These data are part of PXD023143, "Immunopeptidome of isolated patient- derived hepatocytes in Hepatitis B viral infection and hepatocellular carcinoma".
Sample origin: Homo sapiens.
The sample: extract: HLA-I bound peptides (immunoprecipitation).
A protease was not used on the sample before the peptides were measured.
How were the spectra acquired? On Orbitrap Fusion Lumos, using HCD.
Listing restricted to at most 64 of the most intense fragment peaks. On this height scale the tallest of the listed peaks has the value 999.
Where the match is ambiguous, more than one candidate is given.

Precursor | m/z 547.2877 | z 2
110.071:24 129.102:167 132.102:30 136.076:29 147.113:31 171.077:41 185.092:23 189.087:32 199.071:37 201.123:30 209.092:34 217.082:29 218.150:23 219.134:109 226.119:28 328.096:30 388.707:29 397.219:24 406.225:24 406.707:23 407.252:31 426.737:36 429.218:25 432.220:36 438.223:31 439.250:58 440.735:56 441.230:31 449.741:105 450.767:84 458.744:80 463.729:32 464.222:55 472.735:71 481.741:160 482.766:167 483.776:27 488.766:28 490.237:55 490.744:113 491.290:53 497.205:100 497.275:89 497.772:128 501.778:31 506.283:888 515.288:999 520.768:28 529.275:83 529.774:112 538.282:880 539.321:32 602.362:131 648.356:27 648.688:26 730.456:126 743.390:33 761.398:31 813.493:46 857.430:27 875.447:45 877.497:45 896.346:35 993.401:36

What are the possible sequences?
- ESM(+15.99)KRLNSL [almost certain]

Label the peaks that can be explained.
y1 132.102 | y2 219.134 | y5 602.362 | y6 730.456 | y7 877.497 | y7++ 439.250 | y8++ 482.766 | b2 217.082 | b6 761.398 | b7 875.447 | b7++ 438.223 | b8++ 481.741 | y2-H2O 201.123 | y7-CH4SO 813.493 | y7-CH4SO++ 407.252 | y8-CH4SO++ 450.767 | b2-H2O 199.071 | b6-H2O 743.390 | b7-H2O 857.430 | b7-H2O++ 429.218 | b8-H2O++ 472.735 | a2 189.087 | prec-CH4SO++ 515.288 | prec-H2O++ 538.282

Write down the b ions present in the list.
b2, b6, b7 and b8.